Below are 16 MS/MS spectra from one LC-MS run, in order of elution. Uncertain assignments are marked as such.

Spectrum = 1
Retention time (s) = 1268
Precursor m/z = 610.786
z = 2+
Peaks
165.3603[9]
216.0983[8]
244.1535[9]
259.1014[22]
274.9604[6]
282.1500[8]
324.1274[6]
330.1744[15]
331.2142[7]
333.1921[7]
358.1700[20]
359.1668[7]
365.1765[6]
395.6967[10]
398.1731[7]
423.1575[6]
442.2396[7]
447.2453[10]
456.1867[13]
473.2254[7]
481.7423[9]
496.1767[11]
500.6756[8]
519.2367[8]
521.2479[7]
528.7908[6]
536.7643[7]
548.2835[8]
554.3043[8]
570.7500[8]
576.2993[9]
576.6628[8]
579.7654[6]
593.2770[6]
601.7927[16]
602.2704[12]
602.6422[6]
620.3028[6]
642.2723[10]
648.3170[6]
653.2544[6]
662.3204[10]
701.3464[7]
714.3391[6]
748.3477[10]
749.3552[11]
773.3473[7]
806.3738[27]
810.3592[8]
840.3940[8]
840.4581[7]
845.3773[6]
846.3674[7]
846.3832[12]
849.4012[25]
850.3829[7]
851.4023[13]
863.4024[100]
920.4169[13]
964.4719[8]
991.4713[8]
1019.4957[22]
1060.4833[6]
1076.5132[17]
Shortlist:
* (cam)-SGGVGGSNTNWK (fairly high)
Calculated monoisotopic mass: 1219.5582 Da
From protein: Replication protein A 70 kDa DNA-binding subunit (RPA1, P27694)
Taxon: Homo sapiens
Fragment ions: 333.1921 [y2], 548.2835 [y4], 662.3204 [y5], 749.3552 [y6], 806.3738 [y7], 863.4024 [y8], 481.7423 [y9^2+], 1019.4957 [y10], 1076.5132 [y11], 259.1014 [b3], 358.1700 [b4], 845.3773 [y8-H2O], 846.3674 [y8-NH3], 473.2254 [y9-NH3^2+], 330.1744 [a4], 601.7927 [precursor-H2O^2+], 602.2704 [precursor-NH3^2+], 216.0983 [int NT]

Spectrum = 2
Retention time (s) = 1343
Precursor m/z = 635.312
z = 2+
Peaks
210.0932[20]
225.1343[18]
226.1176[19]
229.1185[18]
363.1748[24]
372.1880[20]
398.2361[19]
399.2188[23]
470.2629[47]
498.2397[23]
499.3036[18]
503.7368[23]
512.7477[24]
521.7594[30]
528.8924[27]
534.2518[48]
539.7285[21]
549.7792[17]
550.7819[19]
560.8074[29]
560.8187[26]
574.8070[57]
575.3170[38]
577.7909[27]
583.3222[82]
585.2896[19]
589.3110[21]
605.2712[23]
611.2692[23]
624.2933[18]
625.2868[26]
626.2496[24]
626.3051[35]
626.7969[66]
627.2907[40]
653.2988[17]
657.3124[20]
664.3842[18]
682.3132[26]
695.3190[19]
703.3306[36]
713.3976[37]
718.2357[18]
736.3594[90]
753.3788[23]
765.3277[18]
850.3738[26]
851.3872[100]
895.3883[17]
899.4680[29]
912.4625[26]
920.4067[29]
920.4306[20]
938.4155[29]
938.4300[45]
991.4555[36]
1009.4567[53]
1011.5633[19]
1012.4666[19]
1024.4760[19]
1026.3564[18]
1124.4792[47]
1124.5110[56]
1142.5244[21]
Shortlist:
* DLEAH(cam)IDSANK (medium)
Fragment ions: 534.2518 [y5], 912.4625 [y8], 577.7909 [y10^2+], 229.1185 [b2], 736.3594 [b6], 851.3872 [b7], 938.4155 [b8], 1009.4567 [b9], 1024.4760 [y9-NH3], 605.2712 [b5-H2O], 920.4067 [b8-H2O], 991.4555 [b9-H2O], 626.3051 [precursor-H2O^2+], 626.7969 [precursor-NH3^2+]

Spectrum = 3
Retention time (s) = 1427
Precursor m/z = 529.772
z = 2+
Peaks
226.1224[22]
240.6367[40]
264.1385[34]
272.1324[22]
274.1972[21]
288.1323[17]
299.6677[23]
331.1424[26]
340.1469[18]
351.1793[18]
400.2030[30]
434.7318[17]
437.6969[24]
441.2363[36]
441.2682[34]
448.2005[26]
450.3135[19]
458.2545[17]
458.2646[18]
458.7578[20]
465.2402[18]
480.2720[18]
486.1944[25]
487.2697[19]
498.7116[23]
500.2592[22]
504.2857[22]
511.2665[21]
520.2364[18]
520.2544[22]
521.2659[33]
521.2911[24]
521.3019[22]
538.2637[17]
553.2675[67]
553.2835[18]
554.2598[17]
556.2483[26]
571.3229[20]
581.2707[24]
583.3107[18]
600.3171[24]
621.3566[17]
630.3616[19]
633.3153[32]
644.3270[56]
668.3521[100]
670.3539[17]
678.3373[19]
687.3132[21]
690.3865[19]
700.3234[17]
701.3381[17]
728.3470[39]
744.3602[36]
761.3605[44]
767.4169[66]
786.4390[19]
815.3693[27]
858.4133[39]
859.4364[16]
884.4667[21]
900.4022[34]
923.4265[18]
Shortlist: no reliable match

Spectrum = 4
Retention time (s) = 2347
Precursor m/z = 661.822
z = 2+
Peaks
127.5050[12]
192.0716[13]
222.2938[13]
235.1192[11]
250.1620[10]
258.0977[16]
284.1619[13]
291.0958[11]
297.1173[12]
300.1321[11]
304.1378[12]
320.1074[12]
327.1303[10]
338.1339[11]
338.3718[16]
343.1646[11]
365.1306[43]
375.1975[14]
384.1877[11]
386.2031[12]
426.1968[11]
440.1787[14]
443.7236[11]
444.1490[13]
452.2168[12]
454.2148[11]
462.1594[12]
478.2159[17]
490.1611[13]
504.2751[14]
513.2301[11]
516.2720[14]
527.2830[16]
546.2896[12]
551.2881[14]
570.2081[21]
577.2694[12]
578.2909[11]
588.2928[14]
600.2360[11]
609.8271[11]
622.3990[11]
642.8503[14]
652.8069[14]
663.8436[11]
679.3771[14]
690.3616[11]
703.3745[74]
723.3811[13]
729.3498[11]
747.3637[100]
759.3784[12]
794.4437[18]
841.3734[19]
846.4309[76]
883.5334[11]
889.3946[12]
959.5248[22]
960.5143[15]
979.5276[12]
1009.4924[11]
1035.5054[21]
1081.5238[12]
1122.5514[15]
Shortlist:
* DGNGYISAAE(cam)LR (very low)
Fragment ions: 703.3745 [y6], 979.5276 [y8], 490.1611 [b5-NH3], 652.8069 [precursor-H2O^2+]

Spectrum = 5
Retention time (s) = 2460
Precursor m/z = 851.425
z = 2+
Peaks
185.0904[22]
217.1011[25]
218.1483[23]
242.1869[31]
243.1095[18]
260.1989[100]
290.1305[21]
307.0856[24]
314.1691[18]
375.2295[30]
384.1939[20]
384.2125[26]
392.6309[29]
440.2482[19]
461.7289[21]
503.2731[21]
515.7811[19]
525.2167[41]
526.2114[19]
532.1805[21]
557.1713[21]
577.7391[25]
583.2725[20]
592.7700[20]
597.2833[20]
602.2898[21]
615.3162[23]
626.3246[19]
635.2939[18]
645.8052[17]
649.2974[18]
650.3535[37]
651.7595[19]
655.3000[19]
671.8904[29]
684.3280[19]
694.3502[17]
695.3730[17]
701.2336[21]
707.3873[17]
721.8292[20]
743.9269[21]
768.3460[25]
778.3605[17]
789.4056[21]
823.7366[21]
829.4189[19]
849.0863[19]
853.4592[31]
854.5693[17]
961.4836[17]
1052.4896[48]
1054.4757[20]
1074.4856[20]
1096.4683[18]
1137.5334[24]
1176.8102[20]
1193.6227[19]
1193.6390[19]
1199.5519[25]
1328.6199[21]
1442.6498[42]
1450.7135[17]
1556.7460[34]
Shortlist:
* (cam)-AC(cam)PRPEGLNFQDLK (fairly high)
Calculated monoisotopic mass: 1700.8304 Da
From protein: Replication protein A 32 kDa subunit (RPA2, P15927)
Taxon: Homo sapiens
Fragment ions: 260.1989 [y2], 375.2295 [y3], 503.2731 [y4], 650.3535 [y5], 707.3873 [y12^2+], 768.3460 [b6], 1052.4896 [b9], 1199.5519 [b10], 1442.6498 [b12], 721.8292 [b12^2+], 778.3605 [b13^2+], 242.1869 [y2-H2O], 1556.7460 [y13-NH3], 525.2167 [b4-NH3], 655.3000 [b11-H2O^2+]

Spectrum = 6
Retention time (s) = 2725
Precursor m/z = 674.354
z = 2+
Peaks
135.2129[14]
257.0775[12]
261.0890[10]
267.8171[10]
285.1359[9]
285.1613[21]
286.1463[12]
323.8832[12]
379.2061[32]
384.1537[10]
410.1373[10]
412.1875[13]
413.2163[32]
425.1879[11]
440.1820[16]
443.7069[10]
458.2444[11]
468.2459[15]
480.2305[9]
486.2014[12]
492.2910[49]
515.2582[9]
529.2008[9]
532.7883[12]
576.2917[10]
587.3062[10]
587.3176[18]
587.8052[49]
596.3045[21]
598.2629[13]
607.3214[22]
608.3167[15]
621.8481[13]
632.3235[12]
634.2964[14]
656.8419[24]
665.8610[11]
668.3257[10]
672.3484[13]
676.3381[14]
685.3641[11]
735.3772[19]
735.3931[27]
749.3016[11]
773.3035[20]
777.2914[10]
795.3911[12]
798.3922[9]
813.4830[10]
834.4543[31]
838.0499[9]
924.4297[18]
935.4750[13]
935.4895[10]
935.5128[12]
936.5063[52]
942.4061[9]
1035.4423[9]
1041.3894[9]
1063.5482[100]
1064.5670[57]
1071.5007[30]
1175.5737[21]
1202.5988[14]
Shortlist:
* (cam)-VQQTVQDLFGR (medium)
Fragment ions: 379.2061 [y3], 492.2910 [y4], 607.3214 [y5], 735.3772 [y6], 834.4543 [y7], 935.4895 [y8], 468.2459 [y8^2+], 1063.5482 [y9], 596.3045 [y10^2+], 285.1613 [b2], 413.2163 [b3], 587.3062 [y10-H2O^2+], 587.8052 [y10-NH3^2+]

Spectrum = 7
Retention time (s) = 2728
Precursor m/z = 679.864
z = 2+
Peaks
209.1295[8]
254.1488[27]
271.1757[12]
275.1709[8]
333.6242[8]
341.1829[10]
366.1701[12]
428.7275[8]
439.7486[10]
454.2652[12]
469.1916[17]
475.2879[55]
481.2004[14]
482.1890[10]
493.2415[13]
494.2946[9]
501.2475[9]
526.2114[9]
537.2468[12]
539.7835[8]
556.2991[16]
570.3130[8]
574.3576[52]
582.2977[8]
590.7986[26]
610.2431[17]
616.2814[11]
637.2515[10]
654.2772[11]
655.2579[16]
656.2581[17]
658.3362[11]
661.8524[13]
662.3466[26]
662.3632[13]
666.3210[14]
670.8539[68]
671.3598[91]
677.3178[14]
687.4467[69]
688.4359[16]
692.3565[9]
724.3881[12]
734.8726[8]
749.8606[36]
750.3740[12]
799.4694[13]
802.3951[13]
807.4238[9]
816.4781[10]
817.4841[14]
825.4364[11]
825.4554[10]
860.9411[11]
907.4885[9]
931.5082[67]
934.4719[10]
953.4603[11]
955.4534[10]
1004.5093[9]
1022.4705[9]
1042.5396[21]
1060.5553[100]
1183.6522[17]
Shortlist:
* (cam)-QLEDELVSLQK (medium)
Fragment ions: 275.1709 [y2], 475.2879 [y4], 574.3576 [y5], 687.4467 [y6], 816.4781 [y7], 931.5082 [y8], 1060.5553 [y9], 1042.5396 [y9-H2O], 526.2114 [b4-NH3], 654.2772 [b5-H2O], 655.2579 [b5-NH3], 953.4603 [b8-H2O], 271.1757 [a2], 670.8539 [precursor-H2O^2+], 671.3598 [precursor-NH3^2+]

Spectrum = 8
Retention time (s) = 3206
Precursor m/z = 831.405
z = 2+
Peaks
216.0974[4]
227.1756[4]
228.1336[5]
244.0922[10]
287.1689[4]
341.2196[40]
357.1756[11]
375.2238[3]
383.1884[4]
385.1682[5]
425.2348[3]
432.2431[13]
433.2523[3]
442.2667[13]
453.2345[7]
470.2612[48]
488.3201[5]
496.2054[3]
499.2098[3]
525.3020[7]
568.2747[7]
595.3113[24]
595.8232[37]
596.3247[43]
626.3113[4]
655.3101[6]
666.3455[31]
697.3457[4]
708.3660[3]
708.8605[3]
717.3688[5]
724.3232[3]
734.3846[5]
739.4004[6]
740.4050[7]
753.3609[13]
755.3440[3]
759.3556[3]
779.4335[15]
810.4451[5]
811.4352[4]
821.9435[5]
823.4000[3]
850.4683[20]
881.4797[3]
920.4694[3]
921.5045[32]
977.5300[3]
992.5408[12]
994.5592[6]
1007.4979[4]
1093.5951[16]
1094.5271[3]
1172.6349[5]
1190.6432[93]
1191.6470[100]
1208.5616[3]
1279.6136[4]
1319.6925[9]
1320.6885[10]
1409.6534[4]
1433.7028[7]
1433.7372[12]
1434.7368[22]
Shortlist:
* (cam)-VPEANSSWMDTVIR (low)
Fragment ions: 488.3201 [y4], 734.3846 [y6], 920.4694 [y7], 1007.4979 [y8], 1094.5271 [y9], 1208.5616 [y10], 1279.6136 [y11], 753.3609 [y13^2+], 383.1884 [b3], 568.2747 [b5], 655.3101 [b6], 717.3688 [y6-NH3], 724.3232 [b7-H2O]

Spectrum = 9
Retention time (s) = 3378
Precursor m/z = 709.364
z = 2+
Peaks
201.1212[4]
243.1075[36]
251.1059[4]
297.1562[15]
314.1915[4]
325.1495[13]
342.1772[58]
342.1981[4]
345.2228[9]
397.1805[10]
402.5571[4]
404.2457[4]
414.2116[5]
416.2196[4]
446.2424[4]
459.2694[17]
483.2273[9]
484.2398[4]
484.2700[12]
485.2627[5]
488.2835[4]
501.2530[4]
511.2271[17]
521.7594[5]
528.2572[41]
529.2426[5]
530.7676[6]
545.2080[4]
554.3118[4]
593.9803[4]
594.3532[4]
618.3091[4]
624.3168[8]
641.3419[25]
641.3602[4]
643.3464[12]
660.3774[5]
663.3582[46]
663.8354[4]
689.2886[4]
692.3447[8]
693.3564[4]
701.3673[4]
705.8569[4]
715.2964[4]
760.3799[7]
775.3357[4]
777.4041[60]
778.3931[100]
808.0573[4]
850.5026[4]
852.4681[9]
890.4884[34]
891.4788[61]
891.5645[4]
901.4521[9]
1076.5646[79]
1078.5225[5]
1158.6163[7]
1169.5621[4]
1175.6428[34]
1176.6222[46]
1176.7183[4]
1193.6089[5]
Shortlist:
* (cam)-GQVWINGFNLGR (very low)
Fragment ions: 345.2228 [y3], 459.2694 [y4], 663.3582 [y6], 777.4041 [y7], 890.4884 [y8], 1076.5646 [y9], 1175.6428 [y10], 243.1075 [b2], 342.1772 [b3], 528.2572 [b4], 641.3419 [b5], 760.3799 [y7-NH3], 1158.6163 [y10-NH3], 325.1495 [b3-NH3], 511.2271 [b4-NH3], 624.3168 [b5-NH3], 1169.5621 [b10-NH3], 414.2116 [int QVW]

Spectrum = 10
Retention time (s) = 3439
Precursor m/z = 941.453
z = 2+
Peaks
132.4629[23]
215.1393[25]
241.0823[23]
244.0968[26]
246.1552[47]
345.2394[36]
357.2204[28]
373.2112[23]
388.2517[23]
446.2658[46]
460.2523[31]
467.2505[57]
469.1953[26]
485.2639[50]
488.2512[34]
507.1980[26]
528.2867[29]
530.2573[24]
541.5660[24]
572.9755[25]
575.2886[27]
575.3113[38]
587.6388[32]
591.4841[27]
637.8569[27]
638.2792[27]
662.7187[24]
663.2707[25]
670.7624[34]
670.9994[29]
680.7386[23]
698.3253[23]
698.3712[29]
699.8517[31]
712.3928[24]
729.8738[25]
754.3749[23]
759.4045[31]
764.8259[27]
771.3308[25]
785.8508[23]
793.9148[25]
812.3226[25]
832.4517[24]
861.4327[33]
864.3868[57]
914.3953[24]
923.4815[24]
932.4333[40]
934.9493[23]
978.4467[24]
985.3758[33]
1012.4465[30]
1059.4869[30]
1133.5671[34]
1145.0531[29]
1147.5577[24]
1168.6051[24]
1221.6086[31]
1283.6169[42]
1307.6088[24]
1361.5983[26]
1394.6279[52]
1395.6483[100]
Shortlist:
* (cam)-SPVFSSSDGSLWETVAR (low)
Fragment ions: 246.1552 [y2], 446.2658 [y4], 575.3113 [y5], 1133.5671 [y10], 1394.6279 [y13], 488.2512 [b4], 575.2886 [b5], 864.3868 [b8], 1307.6088 [b12], 932.4333 [precursor-H2O^2+]

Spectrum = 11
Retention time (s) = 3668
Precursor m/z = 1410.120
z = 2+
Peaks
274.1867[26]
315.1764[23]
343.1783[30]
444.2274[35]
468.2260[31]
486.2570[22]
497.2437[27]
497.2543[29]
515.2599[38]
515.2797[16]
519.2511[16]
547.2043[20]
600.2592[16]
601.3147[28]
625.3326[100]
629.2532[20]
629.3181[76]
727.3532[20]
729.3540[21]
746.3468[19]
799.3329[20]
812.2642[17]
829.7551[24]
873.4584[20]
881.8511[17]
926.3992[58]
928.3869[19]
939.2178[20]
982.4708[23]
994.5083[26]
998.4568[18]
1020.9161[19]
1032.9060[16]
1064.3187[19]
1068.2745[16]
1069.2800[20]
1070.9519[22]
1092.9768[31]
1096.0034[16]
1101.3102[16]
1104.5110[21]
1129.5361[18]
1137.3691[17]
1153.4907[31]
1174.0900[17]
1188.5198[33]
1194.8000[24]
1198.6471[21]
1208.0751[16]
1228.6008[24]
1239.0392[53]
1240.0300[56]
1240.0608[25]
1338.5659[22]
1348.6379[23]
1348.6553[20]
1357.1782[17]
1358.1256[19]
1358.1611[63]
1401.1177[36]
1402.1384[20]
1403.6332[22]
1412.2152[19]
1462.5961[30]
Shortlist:
* (cam)-VWTANPQQFVEDEDDDTFSYTVR (low)
Fragment ions: 274.1867 [y2], 625.3326 [y5], 873.4584 [y7], 1462.5961 [y12], 1188.5198 [y20^2+], 1239.0392 [y21^2+], 343.1783 [b2], 444.2274 [b3], 515.2599 [b4], 982.4708 [b8], 1129.5361 [b9], 1228.6008 [b10], 497.2543 [b4-H2O], 315.1764 [a2], 1401.1177 [precursor-H2O^2+], 729.3540 [int PQQFVE]

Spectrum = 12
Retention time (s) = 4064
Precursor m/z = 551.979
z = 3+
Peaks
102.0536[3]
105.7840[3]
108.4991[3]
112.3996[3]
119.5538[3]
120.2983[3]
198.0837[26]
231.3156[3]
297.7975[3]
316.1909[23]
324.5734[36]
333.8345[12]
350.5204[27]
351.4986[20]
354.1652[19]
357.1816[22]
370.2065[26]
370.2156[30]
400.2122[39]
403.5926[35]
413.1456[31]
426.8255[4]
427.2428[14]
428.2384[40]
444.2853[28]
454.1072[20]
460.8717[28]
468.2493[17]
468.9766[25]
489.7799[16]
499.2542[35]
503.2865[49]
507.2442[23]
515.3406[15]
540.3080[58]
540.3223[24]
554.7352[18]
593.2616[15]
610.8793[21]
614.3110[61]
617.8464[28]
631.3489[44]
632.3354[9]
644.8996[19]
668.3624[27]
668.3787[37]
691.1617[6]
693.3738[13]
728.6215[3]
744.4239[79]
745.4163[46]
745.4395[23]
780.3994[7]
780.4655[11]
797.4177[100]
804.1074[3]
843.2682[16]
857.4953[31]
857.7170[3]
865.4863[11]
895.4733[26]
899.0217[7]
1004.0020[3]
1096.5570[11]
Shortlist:
* (cam)-IQQLQEILQDLQK (low)
Fragment ions: 503.2865 [y4], 631.3489 [y5], 744.4239 [y6], 857.4953 [y7], 540.3080 [b4], 668.3787 [b5], 797.4177 [b6], 614.3110 [y5-NH3], 780.3994 [b6-NH3], 370.2065 [int QQL], 499.2542 [int QLQE]

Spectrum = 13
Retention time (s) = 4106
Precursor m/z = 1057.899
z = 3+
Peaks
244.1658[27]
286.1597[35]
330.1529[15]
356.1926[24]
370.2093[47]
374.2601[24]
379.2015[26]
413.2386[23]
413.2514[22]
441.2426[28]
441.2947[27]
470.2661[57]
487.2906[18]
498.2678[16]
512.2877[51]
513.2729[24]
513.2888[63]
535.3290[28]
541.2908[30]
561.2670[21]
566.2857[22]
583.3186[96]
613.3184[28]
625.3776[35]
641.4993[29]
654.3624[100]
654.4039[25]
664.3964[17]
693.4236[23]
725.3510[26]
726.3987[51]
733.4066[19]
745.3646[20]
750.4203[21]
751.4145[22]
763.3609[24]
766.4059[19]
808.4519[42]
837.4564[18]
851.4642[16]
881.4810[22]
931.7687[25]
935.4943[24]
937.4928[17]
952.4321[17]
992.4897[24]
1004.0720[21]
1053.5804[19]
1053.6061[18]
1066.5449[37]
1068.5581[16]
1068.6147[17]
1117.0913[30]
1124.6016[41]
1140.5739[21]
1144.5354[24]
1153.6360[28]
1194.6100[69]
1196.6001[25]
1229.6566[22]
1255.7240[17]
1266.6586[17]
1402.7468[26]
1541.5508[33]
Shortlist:
* (cam)-AVAAAAAAAVTPAAIAAATTTLAQEEPVAAPEPK (low)
Fragment ions: 244.1658 [y2], 470.2661 [y4], 541.2908 [y5], 808.4519 [y8], 937.4928 [y9], 1066.5449 [y10], 1194.6100 [y11], 370.2093 [b4], 441.2426 [b5], 512.2877 [b6], 583.3186 [b7], 654.3624 [b8], 413.2514 [a5]

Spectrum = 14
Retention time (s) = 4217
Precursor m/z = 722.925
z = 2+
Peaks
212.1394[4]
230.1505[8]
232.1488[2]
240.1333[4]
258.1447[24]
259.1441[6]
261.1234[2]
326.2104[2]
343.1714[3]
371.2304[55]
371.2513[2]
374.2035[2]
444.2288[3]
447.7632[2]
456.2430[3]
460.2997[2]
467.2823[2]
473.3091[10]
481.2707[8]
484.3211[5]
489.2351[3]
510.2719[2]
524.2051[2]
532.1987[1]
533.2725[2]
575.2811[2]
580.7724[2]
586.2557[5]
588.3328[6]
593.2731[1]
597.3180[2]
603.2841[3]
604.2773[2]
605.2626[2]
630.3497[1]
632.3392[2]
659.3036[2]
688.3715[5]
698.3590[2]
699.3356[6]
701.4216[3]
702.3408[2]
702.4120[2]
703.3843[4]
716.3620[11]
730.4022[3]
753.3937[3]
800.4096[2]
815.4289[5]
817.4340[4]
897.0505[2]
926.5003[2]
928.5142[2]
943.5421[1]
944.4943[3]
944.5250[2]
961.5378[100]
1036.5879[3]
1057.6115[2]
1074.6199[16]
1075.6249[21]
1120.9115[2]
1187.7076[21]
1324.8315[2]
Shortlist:
* (cam)-SLLIPYLDNLVK (medium)
Fragment ions: 473.3091 [y4], 588.3328 [y5], 701.4216 [y6], 961.5378 [y8], 481.2707 [y8^2+], 1074.6199 [y9], 1187.7076 [y10], 258.1447 [b2], 371.2304 [b3], 240.1333 [b2-H2O], 230.1505 [a2], 261.1234 [int PY], 456.2430 [int LDNL], 489.2351 [int PYLD], 716.3620 [int PYLDNL], 1075.6249 [y9 iso1]

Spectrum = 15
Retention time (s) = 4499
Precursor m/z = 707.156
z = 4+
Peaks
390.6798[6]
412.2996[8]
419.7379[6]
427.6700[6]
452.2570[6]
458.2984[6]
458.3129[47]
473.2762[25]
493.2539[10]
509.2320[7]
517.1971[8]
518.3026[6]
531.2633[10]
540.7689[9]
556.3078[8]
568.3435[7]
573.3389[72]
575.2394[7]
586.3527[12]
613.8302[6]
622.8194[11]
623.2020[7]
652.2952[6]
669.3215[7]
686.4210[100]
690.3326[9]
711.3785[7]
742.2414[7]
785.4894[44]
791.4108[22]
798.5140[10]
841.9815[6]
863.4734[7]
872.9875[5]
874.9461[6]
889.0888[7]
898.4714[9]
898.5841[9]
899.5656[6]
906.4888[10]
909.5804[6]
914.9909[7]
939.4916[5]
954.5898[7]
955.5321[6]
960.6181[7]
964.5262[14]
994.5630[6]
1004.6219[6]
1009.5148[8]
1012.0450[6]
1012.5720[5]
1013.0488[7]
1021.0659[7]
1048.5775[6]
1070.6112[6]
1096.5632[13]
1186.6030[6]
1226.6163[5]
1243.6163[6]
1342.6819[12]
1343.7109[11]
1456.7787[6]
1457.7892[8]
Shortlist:
* (cam)-NAIHANLFASFVLKASSVLVIDGLLR (low)
* NAIH(cam)ANLFASFVLKASSVLVIDGLLR (very low)
Same sequence; the site is what is uncertain.
Fragment ions, assuming the first: 458.3129 [y4], 573.3389 [y5], 686.4210 [y6], 785.4894 [y7], 898.5841 [y8], 586.3527 [y11^2+], 493.2539 [b4], 791.4108 [b7], 1009.5148 [b9], 1096.5632 [b10], 1243.6163 [b11], 1342.6819 [b12], 914.9909 [b17^2+], 964.5262 [b18^2+], 1021.0659 [b19^2+], 1070.6112 [b20^2+], 556.3078 [y5-NH3], 1226.6163 [b11-NH3], 906.4888 [b17-NH3^2+], 955.5321 [b18-H2O^2+], 1012.0450 [b19-H2O^2+], 1012.5720 [b19-NH3^2+]

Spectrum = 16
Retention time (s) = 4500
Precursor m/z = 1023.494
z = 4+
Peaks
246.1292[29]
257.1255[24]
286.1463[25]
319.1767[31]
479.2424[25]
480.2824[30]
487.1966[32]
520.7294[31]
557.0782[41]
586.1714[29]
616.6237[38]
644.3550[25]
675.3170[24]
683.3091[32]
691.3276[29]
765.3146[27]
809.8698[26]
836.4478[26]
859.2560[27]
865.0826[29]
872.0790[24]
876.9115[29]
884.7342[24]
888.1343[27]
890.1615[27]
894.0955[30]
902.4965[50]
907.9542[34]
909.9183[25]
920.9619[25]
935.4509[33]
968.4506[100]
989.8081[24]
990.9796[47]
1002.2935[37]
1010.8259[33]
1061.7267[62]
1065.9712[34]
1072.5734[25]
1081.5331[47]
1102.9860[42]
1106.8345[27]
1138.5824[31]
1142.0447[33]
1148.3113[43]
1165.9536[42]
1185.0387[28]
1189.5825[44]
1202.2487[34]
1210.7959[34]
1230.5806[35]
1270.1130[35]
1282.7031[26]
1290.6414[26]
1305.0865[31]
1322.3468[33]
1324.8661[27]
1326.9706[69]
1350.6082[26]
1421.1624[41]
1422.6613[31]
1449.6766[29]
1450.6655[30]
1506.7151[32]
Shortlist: no reliable match

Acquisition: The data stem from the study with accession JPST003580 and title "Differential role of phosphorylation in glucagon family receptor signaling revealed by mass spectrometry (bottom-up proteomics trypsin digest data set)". The biological material was derived from Homo sapiens. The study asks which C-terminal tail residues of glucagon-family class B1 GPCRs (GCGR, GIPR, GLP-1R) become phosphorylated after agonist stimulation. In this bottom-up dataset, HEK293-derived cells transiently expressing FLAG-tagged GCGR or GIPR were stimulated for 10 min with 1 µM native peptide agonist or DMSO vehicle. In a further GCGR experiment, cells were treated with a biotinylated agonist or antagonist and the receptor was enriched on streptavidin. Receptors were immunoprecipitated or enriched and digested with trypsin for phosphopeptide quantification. Sample details: strain: FreeStyle 293-F; material: cells; treatment: vehicle (DMSO); time: 10 min. Protease used: trypsin.